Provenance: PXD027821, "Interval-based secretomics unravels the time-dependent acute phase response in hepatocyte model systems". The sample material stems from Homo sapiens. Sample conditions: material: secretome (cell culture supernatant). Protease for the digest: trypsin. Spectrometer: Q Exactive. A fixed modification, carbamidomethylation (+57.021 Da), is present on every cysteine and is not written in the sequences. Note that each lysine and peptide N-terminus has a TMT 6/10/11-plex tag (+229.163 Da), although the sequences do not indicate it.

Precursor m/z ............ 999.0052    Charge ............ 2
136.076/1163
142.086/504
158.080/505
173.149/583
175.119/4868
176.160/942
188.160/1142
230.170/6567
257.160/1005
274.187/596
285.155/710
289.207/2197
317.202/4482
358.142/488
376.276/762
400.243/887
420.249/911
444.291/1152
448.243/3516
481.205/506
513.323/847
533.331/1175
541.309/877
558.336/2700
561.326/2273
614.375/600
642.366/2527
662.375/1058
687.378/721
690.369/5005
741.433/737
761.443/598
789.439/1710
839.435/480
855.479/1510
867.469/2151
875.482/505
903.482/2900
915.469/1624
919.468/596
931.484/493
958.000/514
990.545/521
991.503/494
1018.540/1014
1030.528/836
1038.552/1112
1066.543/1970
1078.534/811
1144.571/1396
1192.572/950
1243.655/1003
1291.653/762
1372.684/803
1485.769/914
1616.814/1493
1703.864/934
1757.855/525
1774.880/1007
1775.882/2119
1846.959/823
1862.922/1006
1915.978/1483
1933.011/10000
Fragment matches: {"y(1)+": 175.119, "y(2)+": 274.187, "y(4)+": 444.291, "y(5)+": 558.336, "y(6)+": 687.378, "b(1)+": 317.202, "b(2)+": 448.243, "b(3)+": 561.326, "b(4)+": 690.369, "b(5)+": 789.439, "b(6)+": 903.482, "b(7)+": 1066.543, "y(2)-NH3+": 257.160, "y(5)-NH3+": 541.309, "y(8)-CH4SO+": 867.469, "y(9)-CH4SO+": 1030.528, "y(10)-CH4SO+": 1144.571, "y(12)-CH4SO+": 1372.684, "y(13)-CH4SO+": 1485.769, "y(14)-CH4SO+": 1616.814, "a(1)+": 289.207, "a(2)+": 420.249, "a(3)+": 533.331, "a(4)+": 662.375, "a(5)+": 761.443, "a(6)+": 875.482, "a(7)+": 1038.552, "NGI internal": 285.155, "Imm-Y": 136.076, "whole tag": 230.170}
Top candidate: SMLEVNYPM(ox)ENGIVR
P(correct): 0.99
Also possible: -
PTMs: oxidation on M9
Calculated monoisotopic mass: 1995.9961 Da
Backbone bonds with an ion: 12 of 14
Source protein: Actin-related protein 2 (ACTR2, P61160)
Organism: Homo sapiens
Order taken from the database: P8-M9, G12-I13